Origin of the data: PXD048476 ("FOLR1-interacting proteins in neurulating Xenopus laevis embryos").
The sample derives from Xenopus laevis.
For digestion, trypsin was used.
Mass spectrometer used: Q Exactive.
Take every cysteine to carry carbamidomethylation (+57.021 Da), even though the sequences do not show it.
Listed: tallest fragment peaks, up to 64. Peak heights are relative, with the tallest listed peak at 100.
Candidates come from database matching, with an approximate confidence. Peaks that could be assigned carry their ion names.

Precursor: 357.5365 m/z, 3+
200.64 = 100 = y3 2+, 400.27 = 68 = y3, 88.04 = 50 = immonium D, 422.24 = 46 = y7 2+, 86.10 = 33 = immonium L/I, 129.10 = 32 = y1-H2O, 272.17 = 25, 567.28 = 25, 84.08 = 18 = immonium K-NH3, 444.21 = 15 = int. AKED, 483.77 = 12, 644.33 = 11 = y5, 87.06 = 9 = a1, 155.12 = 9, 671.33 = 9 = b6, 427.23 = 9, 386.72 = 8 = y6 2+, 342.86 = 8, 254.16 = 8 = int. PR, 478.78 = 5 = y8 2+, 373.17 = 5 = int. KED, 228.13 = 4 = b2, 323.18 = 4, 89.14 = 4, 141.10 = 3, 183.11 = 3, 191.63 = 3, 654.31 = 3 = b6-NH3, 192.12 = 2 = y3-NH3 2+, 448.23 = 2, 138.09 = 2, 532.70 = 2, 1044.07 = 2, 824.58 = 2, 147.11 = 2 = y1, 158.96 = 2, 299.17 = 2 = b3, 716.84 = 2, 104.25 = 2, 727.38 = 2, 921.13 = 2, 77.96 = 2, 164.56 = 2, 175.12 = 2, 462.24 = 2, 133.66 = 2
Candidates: {"NIAKEDPRK": "99%"}
PTMs: none; Chemical formula: C45H79N15O15; Calculated mass: 1069.5880 Da; Share of listed intensity explained: 76%; Bonds covered: 6 of 8; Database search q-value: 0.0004; Neutral mass: 1069.588 Da